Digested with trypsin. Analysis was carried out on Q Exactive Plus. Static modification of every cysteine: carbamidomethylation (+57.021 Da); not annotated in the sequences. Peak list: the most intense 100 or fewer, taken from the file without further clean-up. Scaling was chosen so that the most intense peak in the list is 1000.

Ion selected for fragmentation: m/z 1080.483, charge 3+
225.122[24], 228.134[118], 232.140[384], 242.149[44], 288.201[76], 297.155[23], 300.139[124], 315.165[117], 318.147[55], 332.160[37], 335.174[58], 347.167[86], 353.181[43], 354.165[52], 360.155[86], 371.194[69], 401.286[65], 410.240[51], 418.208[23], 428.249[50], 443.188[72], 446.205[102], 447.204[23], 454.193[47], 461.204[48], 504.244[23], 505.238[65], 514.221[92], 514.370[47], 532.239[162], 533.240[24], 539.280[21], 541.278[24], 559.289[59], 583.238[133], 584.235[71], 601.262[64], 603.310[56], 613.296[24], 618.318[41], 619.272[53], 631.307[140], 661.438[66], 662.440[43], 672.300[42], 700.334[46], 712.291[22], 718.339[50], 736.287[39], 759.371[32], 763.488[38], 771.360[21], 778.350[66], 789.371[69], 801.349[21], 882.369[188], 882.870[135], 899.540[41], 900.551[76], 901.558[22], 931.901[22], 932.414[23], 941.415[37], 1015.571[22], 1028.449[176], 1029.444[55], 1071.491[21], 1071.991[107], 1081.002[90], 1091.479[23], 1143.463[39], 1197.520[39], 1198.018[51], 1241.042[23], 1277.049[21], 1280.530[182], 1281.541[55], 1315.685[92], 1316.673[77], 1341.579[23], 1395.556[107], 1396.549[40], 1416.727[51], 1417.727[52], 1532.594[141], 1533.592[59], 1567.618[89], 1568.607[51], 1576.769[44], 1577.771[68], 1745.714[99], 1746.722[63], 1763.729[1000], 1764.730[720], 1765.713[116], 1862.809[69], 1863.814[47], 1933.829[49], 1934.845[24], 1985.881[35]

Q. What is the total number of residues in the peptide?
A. Its length is 30 residues.

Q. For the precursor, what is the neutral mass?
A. Take the m/z, subtract 1.00728, multiply what remains by 3, and you get 3238.427 Da.

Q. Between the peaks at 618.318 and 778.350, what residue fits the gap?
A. The peaks are 160.032 apart, matching cysteine (C) with carbamidomethylation with residue mass 160.031.

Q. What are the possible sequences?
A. {"MSVQLEASPDFTAVPVGDDHDSYCLSAN(deam)GR": 0.99}

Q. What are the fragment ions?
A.
1763.73 → y16
1764.73 → y16 isotope
232.14 → y2
882.37 → y16^2+
1280.53 → y11
1028.45 → y9
532.24 → internal-PDFTA
631.31 → internal-PDFTAV
882.87 → y16^2+ isotope
300.14 → b3-H2O
228.13 → internal-VQ
315.17 → internal-SVQ
1395.56 → y12
446.21 → b4
1745.71 → y16-H2O
1567.62 → y14
347.17 → y3
360.16 → internal-PDF
1862.81 → y17
371.19 → internal-QLE
778.35 → y7
505.24 → y5
1746.72 → y16-H2O isotope
559.29 → b5
318.15 → b3
1029.44 → y9 isotope
1281.54 → y11 isotope
1198.02 → y22^2+ isotope
428.25 → internal-SVQL
1933.83 → y18
461.20 → internal-PDFT
1863.81 → y17 isotope
242.15 → internal-QL
353.18 → internal-QLE-H2O
618.32 → y6
1396.55 → y12 isotope
1143.46 → y10
1197.52 → y22^2+
941.42 → y8
759.37 → b7
533.24 → internal-PDFTA isotope
1934.85 → y18 isotope
541.28 → b5-H2O
1241.04 → y23^2+
418.21 → y4
1091.48 → y20^2+
297.16 → internal-SVQ-H2O
931.90 → y17^2+

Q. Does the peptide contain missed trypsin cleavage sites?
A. None.

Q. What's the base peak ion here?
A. For m/z 1763.729, the assignment is y16: the last 16 residues (PVGDDHDSYCLSANGR), charge 1+.

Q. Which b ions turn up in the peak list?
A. b3, b4, b5 and b7.

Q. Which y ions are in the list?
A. y2, y3, y4, y5, y6, y7, y8, y9, y10, y11, y12, y14, y16, y17, y18, y20, y22 and y23.